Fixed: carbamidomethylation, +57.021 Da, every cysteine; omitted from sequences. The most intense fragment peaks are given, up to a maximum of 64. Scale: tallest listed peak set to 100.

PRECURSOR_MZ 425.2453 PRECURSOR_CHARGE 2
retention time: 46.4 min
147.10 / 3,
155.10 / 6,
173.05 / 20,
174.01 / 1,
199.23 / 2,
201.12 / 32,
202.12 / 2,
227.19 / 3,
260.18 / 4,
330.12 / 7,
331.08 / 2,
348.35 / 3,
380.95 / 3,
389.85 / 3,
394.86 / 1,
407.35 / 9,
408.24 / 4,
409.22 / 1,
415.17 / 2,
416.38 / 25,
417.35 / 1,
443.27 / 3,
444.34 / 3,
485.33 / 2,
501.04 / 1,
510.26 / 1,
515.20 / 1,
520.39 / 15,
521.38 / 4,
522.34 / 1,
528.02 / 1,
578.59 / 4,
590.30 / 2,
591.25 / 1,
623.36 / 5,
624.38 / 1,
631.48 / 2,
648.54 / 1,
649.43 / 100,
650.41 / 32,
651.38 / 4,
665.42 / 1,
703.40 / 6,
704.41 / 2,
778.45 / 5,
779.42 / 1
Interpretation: AEELFLK
ID confidence: 99%
PTMs: none; Chemical formula: C40H64N8O12; Calculated mass: 848.4644 Da; Error: +13.7 ppm; Share of listed intensity explained: 82%; Bond coverage: 6 of 6; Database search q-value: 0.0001; Precursor neutral mass: 848.476 Da
Peaks accounted for:
147.10 / 3 y1,
155.10 / 6 unassigned,
173.05 / 20 a2,
174.01 / 1 unassigned,
199.23 / 2 unassigned,
201.12 / 32 b2,
202.12 / 2 unassigned,
227.19 / 3 unassigned,
260.18 / 4 y2,
330.12 / 7 b3,
331.08 / 2 unassigned,
348.35 / 3 unassigned,
380.95 / 3 unassigned,
389.85 / 3 y6 2+,
394.86 / 1 unassigned,
407.35 / 9 y3,
408.24 / 4 unassigned,
409.22 / 1 unassigned,
415.17 / 2 unassigned,
416.38 / 25 prec-H2O 2+,
417.35 / 1 unassigned,
443.27 / 3 b4,
444.34 / 3 unassigned,
485.33 / 2 unassigned,
501.04 / 1 unassigned,
510.26 / 1 unassigned,
515.20 / 1 unassigned,
520.39 / 15 y4,
521.38 / 4 y4 M+1,
522.34 / 1 unassigned,
528.02 / 1 unassigned,
578.59 / 4 unassigned,
590.30 / 2 b5,
591.25 / 1 b5 M+1,
623.36 / 5 unassigned,
624.38 / 1 unassigned,
631.48 / 2 y5-H2O,
648.54 / 1 unassigned,
649.43 / 100 y5,
650.41 / 32 y5 M+1,
651.38 / 4 unassigned,
665.42 / 1 unassigned,
703.40 / 6 b6,
704.41 / 2 b6 M+1,
778.45 / 5 y6,
779.42 / 1 y6 M+1

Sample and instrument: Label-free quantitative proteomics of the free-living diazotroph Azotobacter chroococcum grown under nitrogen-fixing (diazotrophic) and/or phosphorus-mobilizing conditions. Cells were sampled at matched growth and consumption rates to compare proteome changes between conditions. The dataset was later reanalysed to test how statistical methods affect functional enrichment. The sample: organism: Azotobacter chroococcum; strain: NCIMB 8003; material: cells. Enzyme used for proteolysis: trypsin. Note that the data were acquired on Orbitrap Fusion with CID fragmentation. Fragments were measured at unit resolution, so match them within 0.5 m/z.